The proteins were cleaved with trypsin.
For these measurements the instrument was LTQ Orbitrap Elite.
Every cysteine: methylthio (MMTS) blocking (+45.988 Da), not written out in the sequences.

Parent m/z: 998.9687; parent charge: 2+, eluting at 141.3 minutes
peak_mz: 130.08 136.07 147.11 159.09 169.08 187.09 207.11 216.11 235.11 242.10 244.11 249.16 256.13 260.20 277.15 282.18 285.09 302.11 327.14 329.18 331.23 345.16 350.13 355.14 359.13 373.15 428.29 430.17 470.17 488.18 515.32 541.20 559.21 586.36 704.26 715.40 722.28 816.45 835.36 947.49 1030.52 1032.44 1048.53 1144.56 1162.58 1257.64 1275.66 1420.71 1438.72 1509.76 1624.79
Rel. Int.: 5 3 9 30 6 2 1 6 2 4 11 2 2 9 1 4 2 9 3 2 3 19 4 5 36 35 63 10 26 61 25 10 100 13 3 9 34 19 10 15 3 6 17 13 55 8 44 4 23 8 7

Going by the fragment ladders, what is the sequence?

For the precursor at m/z 998.9687 in charge state 2+, the neutral mass is 1995.923 Da.

y series, read from the C-terminus, starting from water plus a proton (19.018):
y1 147.11: +128.09 = K
y2 260.20: +113.09 = L/I
y3 331.23: +71.03 = A
y4 428.29: +97.06 = P
y5 515.32: +87.03 = S
y6 586.36: +71.04 = A
y7 715.40: +129.04 = E
y8 816.45: +101.05 = T
y9 947.49: +131.04 = M
y10 1048.53: +101.04 = T
y11 1162.58: +114.05 = N
y12 1275.66: +113.08 = L/I
y13 1438.72: +163.06 = Y
y14 1509.76: +71.04 = A
y15 1624.79: +115.03 = D
MH+ exceeds the last y ion by 372.14, corresponding to a mass that would fit W + W

We read the b series from the N-terminus, starting from a proton (1.007):
b ion 373.15: +372.14 = a mass that would fit W + W
b ion 488.18: +115.03 = D
b ion 559.21: +71.03 = A
b ion 722.28: +163.07 = Y
b ion 835.36: +113.08 = L/I

Reading, N- to C-terminus: <gap 372.14>DAYLNTMTEASPALK (unresolved stretches are given as masses). Any L could be I.

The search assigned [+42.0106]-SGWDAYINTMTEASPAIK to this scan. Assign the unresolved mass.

The gap of 372.14 is [+42.0106]-SGW, calculated 372.143.
Calculated mass 1995.925 Da; observed 1995.923 Da.

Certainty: 0.99
Matched peaks:
147.11	y1
260.20	y2
331.23	y3
428.29	y4
515.32	y5
586.36	y6
715.40	y7
816.45	y8
947.49	y9
1048.53	y10
1162.58	y11
1275.66	y12
1438.72	y13
1509.76	y14
1624.79	y15
373.15	b3
488.18	b4
559.21	b5
722.28	b6
835.36	b7
1030.52	y10-H2O
1144.56	y11-H2O
1257.64	y12-H2O
1420.71	y13-H2O
355.14	b3-H2O
470.17	b4-H2O
541.20	b5-H2O
704.26	b6-H2O
1032.44	b9-H2O
345.16	a3
207.11	AY-CO internal
235.11	AY internal
244.11	GW internal
249.16	YI-CO internal
256.13	ASP internal
277.15	YI internal
282.18	PAI internal
302.11	WD internal
329.18	INT internal
350.13	DAY internal
359.13	GWD internal
430.17	GWDA internal
136.07	imm. Y
159.09	imm. W